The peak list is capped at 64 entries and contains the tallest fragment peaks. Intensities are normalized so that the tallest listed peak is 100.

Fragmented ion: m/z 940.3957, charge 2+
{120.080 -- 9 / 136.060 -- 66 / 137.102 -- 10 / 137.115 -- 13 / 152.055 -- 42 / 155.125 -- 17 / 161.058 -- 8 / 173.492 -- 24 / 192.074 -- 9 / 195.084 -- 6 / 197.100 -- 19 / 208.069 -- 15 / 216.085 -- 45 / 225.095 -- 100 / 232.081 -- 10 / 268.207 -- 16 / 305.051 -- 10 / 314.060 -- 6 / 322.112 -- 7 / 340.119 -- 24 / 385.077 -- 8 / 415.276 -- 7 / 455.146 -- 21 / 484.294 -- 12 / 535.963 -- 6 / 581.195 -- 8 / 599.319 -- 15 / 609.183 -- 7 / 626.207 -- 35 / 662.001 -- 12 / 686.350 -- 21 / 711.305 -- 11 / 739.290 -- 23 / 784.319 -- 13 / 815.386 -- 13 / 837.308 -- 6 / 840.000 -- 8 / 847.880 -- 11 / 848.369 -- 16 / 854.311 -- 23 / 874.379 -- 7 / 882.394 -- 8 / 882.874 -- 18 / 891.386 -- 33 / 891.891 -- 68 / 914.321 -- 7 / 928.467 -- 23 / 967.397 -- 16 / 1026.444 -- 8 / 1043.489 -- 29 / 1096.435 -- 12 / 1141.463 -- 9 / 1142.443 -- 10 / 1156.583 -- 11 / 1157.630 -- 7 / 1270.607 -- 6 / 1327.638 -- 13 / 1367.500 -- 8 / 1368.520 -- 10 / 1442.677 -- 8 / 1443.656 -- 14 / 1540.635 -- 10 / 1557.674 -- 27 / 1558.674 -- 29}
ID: SHDDGNIDLESDS(ph)FLK(+8)
Match confidence: 0.90
Also possible: SHDDGNIDLES(ph)DSFLK(+8) (confidence 0.05)
Same sequence; the site is what is uncertain.
Modified residues: phosphorylation on S13 and a heavy SILAC label on K16 | Chemical formula: C69[13C]6H115N18[15N]2O34P | Precursor mass error: +0.2 ppm | Share of listed intensity explained: 68% | Bond coverage: 11 of 15 | Protein's organism: Homo sapiens | Measured neutral mass: 1878.777 Da | Order not shown by the fragments: S1-H2, G5-N6, S11-S13
Annotation (first sequence):
* 225.095 = b2
* 891.891 = p-H3PO4^2+i
* 626.207 = b6
* 891.386 = p-H3PO4^2
* 1043.489 = y9-H3PO4
* 1558.674 = y14-H3PO4+i
* 1557.674 = y14-H3PO4
* 340.119 = b3
* 854.311 = b8
* 928.467 = y8-H3PO4
* 739.290 = b7
* 686.350 = y6-H3PO4
* 455.146 = b4
* 197.100 = a2
* 155.125 = y1
* 268.207 = y2
* 848.369 = y15-H3PO4^2+i
* 967.397 = b9
* 599.319 = y5-H3PO4
* 1443.656 = y13-H3PO4+i
* 815.386 = y7-H3PO4
* 784.319 = y6
* 137.115 = y1-H2O
* 1327.638 = y12-H3PO4
* 1096.435 = b10
* 484.294 = y4-H3PO4
* 1156.583 = y10-H3PO4
* 847.880 = y15-H3PO4^2
* 711.305 = a7
* 1540.635 = y13
* 1368.520 = b13-H3PO4+i
* 1141.463 = y9
* 120.080 = F immonium
* 1367.500 = b13-H3PO4
* 1026.444 = y8
* 1442.677 = y13-H3PO4
* 609.183 = b6-NH3
* 415.276 = y3
* 322.112 = b3-H2O
* 1270.607 = y11-H3PO4

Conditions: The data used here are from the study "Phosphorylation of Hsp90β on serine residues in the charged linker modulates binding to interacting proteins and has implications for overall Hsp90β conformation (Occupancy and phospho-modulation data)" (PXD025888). Taxon: Homo sapiens. Note that the instrument was Orbitrap Fusion.